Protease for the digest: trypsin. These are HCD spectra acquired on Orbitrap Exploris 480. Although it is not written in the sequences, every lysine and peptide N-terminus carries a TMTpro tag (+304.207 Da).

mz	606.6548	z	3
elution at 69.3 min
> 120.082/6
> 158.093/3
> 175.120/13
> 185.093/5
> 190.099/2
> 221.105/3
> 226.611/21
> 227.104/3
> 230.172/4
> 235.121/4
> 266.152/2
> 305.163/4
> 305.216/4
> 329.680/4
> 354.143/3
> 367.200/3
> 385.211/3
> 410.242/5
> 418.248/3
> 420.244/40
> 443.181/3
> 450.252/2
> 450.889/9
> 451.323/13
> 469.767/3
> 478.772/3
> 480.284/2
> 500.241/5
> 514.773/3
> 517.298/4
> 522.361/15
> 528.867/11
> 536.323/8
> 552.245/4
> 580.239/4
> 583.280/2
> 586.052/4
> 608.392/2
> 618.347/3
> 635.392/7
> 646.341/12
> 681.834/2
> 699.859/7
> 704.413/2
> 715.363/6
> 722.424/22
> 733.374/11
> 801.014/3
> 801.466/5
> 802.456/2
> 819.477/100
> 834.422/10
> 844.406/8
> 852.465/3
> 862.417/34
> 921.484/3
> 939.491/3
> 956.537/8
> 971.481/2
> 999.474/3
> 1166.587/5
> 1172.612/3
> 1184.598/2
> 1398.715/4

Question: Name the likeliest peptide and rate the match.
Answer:
- DPESEHPSVTLFR (prob. 99%)

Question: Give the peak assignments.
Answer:
| m/z | ion |
|---|---|
| 175.120 | y1 +R |
| 536.323 | y4 +TLF |
| 635.392 | y5 +V |
| 722.424 | y6 +S |
| 819.477 | y7 +P |
| 410.242 | y7²⁺ |
| 956.537 | y8 +H |
| 478.772 | y8²⁺ |
| 1172.612 | y10 +SE |
| 1398.715 | y12 +PE |
| 699.859 | y12²⁺ |
| 420.244 | b1 +D |
| 517.298 | b2 +P |
| 646.341 | b3 +E |
| 733.374 | b4 +S |
| 862.417 | b5 +E |
| 999.474 | b6 +H |
| 500.241 | b6²⁺ |
| 158.093 | y1-NH3 |
| 305.163 | y2-NH3 |
| 418.248 | y3-NH3 |
| 704.413 | y6-H2O |
| 801.466 | y7-H2O |
| 802.456 | y7-NH3 |
| 469.767 | y8-H2O²⁺ |
| 715.363 | b4-H2O |
| 844.406 | b5-H2O |
| 583.280 | b8-H2O²⁺ |
| 618.347 | a3 |
| 834.422 | a5 |
| 971.481 | a6 |
| 185.093 | int. PS |
| 227.104 | int. PE |
| 235.121 | int. HP |
| 354.143 | int. SEH |
| 385.211 | int. PSVT |
| 443.181 | int. PESE |
| 580.239 | int. PESEH |
| 120.082 | imm(F) |
| 305.216 | cleaved tag |